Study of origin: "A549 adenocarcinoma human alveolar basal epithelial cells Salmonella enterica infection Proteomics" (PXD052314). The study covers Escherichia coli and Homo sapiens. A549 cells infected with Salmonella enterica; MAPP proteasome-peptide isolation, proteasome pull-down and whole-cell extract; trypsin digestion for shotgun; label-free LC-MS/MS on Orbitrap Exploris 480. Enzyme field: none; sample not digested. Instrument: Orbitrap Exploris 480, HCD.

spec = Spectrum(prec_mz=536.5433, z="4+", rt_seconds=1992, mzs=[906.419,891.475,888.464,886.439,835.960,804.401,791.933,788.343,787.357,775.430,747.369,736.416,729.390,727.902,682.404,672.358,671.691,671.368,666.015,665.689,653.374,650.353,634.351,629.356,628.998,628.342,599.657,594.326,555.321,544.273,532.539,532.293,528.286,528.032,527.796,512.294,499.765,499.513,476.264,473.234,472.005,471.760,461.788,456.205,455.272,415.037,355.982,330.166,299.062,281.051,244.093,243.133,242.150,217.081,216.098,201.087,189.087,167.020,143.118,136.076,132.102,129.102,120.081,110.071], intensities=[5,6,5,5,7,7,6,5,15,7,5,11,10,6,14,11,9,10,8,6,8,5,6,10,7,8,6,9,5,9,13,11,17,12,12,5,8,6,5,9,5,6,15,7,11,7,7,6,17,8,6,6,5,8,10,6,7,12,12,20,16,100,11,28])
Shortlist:
* KTDQAQDVKKIEKFHSQL, probability 99%
Modified residues: none
Monoisotopic mass: 2142.1433 Da
Backbone bonds with an ion: 9 of 17
Source protein: Signal recognition particle 9 kDa protein (SRP9, P49458)
Organism: Homo sapiens
Observed mass: 2142.144 Da
Residues the ladder does not order: T2-Q4, K9-I11, E12-H15, S16-Q17
Explained peaks: 110.071 [imm. H] | 120.081 [imm. F] | 132.102 [y(1)] | 242.150 [y(2)-H2O] | 243.133 [y(2)-NH3] | 330.166 [y(3)-NH3] | 456.205 [b(4)-NH3] | 473.234 [b(4)] | 532.293 [prec-NH3⁴⁺] | 532.539 [prec-NH3⁴⁺ iso1] | 544.273 [b(5)] | 599.657 [b(15)³⁺] | 628.342 [b(11)²⁺] | 671.368 [b(17)³⁺] | 672.358 [y(17)³⁺] | 727.902 [y(12)-NH3²⁺] | 736.416 [y(12)²⁺] | 787.357 [b(7)] | 791.933 [y(13)-NH3²⁺] | 835.960 [y(14)²⁺] | 886.439 [b(8)] | 888.464 [y(7)] | 891.475 [y(15)-NH3²⁺]